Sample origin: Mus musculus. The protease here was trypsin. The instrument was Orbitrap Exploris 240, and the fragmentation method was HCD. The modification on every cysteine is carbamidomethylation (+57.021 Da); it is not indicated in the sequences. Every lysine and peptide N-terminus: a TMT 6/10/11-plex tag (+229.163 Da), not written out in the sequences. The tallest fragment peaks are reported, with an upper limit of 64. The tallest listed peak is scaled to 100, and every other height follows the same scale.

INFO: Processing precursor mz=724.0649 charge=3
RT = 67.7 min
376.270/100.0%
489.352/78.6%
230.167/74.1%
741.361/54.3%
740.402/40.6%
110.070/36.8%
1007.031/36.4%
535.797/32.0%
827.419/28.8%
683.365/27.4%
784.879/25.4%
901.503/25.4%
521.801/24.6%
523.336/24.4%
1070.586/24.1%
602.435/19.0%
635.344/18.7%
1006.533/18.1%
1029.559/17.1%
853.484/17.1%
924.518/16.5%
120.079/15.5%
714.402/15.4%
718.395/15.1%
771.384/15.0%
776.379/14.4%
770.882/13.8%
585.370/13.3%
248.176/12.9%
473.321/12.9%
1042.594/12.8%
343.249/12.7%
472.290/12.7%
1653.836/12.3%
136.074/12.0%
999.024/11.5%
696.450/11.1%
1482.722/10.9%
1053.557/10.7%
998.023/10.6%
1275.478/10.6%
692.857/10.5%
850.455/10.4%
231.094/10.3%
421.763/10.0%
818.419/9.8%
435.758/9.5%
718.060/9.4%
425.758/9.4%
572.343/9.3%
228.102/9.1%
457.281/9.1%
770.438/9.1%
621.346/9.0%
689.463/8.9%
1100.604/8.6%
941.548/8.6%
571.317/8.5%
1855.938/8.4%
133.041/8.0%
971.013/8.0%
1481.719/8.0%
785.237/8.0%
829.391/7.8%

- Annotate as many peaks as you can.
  {"376.270": "y1", "489.352": "y2", "602.435": "y3", "689.463": "y4", "901.503": "y6", "1029.559": "y7", "1100.604": "y8", "343.249": "b1", "472.290": "b2", "435.758": "b5^2+", "941.548": "b6", "1070.586": "b7", "535.797": "b7^2+", "571.317": "b8^2+", "635.344": "b9^2+", "692.857": "b10^2+", "1481.719": "b11", "741.361": "b11^2+", "784.879": "b12^2+", "740.402": "b4-NH3", "853.484": "b5-NH3", "924.518": "b6-NH3", "1053.557": "b7-NH3", "1042.594": "a7", "718.060": "precursor-H2O^3+", "718.395": "precursor-NH3^3+", "230.167": "tag ion", "1482.722": "b11 M+1"}

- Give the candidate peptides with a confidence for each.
  IERELAEAQDD[Dehydrated]SILK, 85%; or IERELAEAQD[Dehydrated]DSILK, 5%
The peaks do not settle the modification site.

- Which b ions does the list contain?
  b1, b2, b5, b6, b7, b8, b9, b10, b11 and b12.